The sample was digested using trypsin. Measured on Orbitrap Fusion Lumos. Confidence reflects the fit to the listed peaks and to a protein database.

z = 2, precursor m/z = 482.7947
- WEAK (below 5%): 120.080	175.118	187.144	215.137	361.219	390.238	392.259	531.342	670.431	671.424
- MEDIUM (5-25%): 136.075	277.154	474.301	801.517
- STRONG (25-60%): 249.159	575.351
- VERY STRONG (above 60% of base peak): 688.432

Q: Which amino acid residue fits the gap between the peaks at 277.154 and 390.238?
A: The gap equals 113.084 and corresponds to leucine or isoleucine (L/I), which has a residue mass of 113.084.

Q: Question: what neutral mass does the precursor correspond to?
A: With 1.00728 as the proton mass, (m/z − 1.00728) × 2 = 963.575 Da.

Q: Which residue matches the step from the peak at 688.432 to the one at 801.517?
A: Observed difference: 113.085. Matching residue: leucine or isoleucine (L/I). Residue mass: 113.084.

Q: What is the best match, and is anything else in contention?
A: YLLTLSVR
Chance of being right: 0.99

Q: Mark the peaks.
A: y1 175.118, y3 361.219, y4 474.301, y5 575.351, y6 688.432, y7 801.517, b2 277.154, b3 390.238, y6-H2O 670.431, y7-H2O(2+) 392.259, a2 249.159, internal-LT-CO 187.144, internal-LT 215.137, imm(Y) 136.075

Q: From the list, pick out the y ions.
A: y1, y3, y4, y5, y6 and y7.

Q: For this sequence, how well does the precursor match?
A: Theoretical m/z 482.7949; mass error -0.5 ppm.

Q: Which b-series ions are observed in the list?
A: b2 and b3.